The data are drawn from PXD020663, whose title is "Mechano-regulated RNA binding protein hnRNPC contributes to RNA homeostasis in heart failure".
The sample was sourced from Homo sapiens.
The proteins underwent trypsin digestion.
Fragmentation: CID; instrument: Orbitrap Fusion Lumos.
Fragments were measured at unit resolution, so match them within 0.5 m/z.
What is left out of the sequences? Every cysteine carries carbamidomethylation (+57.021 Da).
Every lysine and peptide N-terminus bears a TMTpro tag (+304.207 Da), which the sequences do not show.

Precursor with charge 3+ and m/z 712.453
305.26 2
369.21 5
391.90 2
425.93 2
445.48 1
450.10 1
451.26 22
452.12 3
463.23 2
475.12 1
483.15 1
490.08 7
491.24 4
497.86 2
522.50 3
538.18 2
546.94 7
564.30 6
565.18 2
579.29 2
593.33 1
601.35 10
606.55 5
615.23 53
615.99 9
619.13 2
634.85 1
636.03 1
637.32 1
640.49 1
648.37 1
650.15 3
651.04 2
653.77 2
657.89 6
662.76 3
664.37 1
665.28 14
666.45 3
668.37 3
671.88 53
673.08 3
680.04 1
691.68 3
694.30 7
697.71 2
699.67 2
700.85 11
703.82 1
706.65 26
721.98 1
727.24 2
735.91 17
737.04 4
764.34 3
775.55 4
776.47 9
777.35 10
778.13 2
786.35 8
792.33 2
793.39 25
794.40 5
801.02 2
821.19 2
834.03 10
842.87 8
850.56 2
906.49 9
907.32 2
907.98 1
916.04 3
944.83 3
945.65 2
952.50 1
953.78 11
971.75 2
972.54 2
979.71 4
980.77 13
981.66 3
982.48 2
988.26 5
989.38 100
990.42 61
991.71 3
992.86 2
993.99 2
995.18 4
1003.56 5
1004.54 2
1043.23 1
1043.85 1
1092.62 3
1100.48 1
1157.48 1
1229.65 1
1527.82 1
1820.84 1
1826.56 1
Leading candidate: KIQNHIQTLK
Assignment confidence: 99%
Modified residues: only the fixed ones; Calculated monoisotopic mass: 2134.3408 Da; Explained intensity: 45%; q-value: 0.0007; From protein: Dystrophin (DMD, P11532); Residues: 1052-1061; Species: Homo sapiens; Residues whose order the peaks leave open: I2-Q3
Ion assignments: 615.23 is b5^2, 671.88 is b6^2, 706.65 is precursor-H2O^3, 793.39 is y4, 451.26 is y1, 735.91 is b7^2, 665.28 is y3, 834.03 is b9-H2O^2, 777.35 is b8-H2O^2, 776.47 is y4-NH3, 906.49 is y5, 786.35 is b8^2, 842.87 is b9^2, 546.94 is b4^2, 564.30 is y2, 794.40 is y4 13C, 369.21 is b1^2, 522.50 is y6^2, 452.12 is y1 13C, 1092.62 is b4, 666.45 is y3 13C, 579.29 is y7^2, 565.18 is y2 13C, 907.32 is y5 13C, 1229.65 is b5